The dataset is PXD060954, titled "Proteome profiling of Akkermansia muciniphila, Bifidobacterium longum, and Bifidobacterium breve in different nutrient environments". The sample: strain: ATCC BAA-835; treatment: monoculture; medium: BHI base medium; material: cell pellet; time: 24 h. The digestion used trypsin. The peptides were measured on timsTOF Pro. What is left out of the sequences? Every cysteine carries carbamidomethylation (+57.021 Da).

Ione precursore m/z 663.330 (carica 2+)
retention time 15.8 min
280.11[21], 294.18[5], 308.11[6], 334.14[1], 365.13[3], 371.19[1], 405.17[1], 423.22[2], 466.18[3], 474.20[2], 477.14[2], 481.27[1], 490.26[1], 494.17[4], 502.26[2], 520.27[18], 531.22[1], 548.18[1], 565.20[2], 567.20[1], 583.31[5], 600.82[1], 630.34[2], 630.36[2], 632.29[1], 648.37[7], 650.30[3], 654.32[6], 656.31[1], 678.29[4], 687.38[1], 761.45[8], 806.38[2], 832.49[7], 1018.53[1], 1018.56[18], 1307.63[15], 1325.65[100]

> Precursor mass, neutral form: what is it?
The neutral mass is 1324.645 Da, from (m/z − 1.00728) × 2.

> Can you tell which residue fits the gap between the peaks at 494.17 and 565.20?
The step is 71.03; alanine (A) has residue mass 71.04 and matches it.

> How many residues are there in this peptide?
Its length is 11 residues.

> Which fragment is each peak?
  294.18 y(2)
  423.22 y(3)
  520.27 y(4)
  648.37 y(5)
  761.45 y(6)
  832.49 y(7)
  481.27 y(8)++
  1018.56 y(9)
  583.31 y(10)++
  308.11 b(2)
  365.13 b(3)
  494.17 b(4)
  565.20 b(5)
  678.29 b(6)
  806.38 b(7)
  502.26 y(4)-H2O
  630.36 y(5)-H2O
  280.11 a(2)
  466.18 a(4)
  654.32 precursor-H2O++
  1325.65 precursor
  334.14 int(FGE)

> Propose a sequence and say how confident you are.
CFGEALKPEFK
Confidence: 99%
Lower-ranked matches: none

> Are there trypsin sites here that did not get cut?
Missed sites: 0.

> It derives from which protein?
Serine hydroxymethyltransferase (glyA, B2UM06), residues 418 to 428.

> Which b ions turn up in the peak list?
b2, b3, b4, b5, b6 and b7.

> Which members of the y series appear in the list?
y2, y3, y4, y5, y6, y7, y8, y9 and y10.